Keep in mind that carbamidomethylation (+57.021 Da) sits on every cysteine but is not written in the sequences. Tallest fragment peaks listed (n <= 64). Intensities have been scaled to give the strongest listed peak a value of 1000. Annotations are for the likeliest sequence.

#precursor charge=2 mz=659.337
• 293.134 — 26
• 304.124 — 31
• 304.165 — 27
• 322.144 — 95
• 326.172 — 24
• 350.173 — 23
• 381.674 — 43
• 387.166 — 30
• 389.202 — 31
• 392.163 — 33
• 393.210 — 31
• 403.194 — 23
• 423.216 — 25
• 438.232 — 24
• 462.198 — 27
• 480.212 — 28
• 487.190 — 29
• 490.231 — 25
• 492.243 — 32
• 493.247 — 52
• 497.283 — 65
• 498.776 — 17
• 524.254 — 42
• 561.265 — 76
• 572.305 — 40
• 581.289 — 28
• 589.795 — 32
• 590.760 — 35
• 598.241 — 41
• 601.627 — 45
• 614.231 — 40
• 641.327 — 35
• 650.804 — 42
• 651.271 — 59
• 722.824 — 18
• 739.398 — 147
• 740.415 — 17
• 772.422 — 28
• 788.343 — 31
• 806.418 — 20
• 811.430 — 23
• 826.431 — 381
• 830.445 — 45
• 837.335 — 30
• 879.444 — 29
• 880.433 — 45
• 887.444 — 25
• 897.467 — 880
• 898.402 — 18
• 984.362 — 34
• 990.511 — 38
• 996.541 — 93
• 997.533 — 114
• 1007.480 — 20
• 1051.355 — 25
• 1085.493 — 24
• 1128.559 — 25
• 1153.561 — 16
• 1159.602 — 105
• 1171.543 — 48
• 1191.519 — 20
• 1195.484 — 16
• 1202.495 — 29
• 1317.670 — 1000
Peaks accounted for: 1317.67: precursor | 897.47: y7 | 826.43: y6 | 739.40: y5 | 1159.60: y9 | 322.14: b3 | 996.54: y8 | 561.27: b6-18 | 1171.54: b10 | 880.43: b8 | 492.24: b5 | 304.12: b3-18 | 389.20: int. STK(lac) | 879.44: y7-18 | 438.23: y3 | 350.17: int. SYV | 403.19: b4-18 | 498.78: y8^2+ | 1153.56: b10-18
First choice: ASYVASTK(lac)YQK (probable)
Modifications: lactylation on K8 | Cleavages seen: 7 of 10 | Measured neutral mass: 1316.659 Da

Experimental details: Taxon: Mus musculus. Proteins were digested with trypsin. The data come from timsTOF Pro. Processing: isotope clusters collapsed and converted to charge 1; other peaks left as measured.